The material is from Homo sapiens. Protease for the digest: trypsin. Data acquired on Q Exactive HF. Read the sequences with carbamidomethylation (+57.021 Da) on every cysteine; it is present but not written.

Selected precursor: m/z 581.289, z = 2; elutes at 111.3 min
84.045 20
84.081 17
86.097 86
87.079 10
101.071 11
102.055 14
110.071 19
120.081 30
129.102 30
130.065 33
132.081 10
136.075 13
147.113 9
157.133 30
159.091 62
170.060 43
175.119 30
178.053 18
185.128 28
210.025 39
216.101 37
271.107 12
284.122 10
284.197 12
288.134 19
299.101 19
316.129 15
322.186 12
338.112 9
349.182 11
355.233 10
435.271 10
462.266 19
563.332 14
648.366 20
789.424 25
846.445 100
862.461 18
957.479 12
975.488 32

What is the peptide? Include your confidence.
WEGPEQLFR (99%)

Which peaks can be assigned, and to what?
{"84.045": "imm E-H2O", "86.097": "imm L/I", "101.071": "imm Q", "102.055": "imm E", "120.081": "imm F", "159.091": "imm W", "175.119": "y1", "284.122": "internal EGP", "288.134": "a2", "316.129": "b2", "322.186": "y2", "435.271": "y3", "563.332": "y4", "789.424": "y6", "846.445": "y7", "957.479": "y8-H2O", "975.488": "y8"}

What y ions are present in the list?
y1, y2, y3, y4, y6, y7 and y8.